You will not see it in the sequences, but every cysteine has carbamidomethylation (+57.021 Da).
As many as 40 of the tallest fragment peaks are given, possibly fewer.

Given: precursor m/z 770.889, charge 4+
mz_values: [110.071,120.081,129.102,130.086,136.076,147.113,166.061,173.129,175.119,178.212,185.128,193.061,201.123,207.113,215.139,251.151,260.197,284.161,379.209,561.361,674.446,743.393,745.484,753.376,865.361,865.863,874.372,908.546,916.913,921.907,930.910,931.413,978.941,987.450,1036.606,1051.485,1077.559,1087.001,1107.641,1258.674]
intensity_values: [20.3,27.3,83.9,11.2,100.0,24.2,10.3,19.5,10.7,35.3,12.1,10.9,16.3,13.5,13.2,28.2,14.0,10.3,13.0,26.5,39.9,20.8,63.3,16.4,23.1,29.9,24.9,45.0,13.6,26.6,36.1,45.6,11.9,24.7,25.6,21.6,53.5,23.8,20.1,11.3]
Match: none found
Observed mass: 3079.527 Da

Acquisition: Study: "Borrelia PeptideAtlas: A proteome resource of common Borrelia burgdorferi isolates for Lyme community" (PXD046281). The sample analysed here came from Borreliella burgdorferi. Experimental condition: run type: fraction series; strain: B31-5A4; extract: total proteome, high pH reversed-phase fractionation; fraction: fraction 7.